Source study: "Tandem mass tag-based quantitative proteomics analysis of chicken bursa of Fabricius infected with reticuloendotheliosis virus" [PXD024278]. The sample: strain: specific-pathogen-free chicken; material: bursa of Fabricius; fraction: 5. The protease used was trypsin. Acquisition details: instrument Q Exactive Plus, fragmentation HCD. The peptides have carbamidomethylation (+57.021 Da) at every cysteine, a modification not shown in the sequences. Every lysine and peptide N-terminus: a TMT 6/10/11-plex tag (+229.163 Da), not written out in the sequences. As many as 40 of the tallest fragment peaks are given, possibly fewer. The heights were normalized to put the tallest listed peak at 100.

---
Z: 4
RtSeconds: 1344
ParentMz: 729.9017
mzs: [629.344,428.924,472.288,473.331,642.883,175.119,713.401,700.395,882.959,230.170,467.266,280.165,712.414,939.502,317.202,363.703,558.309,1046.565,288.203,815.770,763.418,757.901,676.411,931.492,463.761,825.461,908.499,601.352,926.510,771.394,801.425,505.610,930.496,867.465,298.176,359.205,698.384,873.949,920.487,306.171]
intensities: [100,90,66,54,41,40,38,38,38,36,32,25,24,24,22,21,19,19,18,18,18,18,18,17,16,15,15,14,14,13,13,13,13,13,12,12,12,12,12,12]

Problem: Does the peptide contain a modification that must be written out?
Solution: Modified: yes (deamidation on N13).

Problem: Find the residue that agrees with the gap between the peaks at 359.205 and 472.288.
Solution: Gap of 113.083 observed, consistent with residue mass 113.084 for leucine or isoleucine (L/I).

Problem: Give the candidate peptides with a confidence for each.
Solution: SPGSAPVTLIYSN[Deamidated]DKRPSDIPSR
Confidence: confident

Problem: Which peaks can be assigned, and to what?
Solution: 175.119 y1, 230.170 whole tag, 280.165 PVT-H2O internal, 298.176 PVT internal, 317.202 b1, 359.205 y3, 428.924 y9+++, 467.266 y10+++, 472.288 y4, 505.610 y11+++, 558.309 b4, 601.352 a5, 629.344 b5, 642.883 y9++, 700.395 y10++, 757.901 y11++, 763.418 y18+++, 771.394 y7, 801.425 y12++, 815.770 b19+++, 825.461 b7, 867.465 y22+++, 873.949 y13-H2O++, 882.959 y13++, 908.499 b8-H2O, 926.510 b8, 930.496 y14-H2O++, 939.502 y14++, 1046.565 y16++

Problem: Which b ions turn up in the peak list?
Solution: b1, b4, b5, b7, b8 and b19.

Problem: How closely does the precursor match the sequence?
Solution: The theoretical m/z is 729.9012, which gives an error of +0.6 ppm.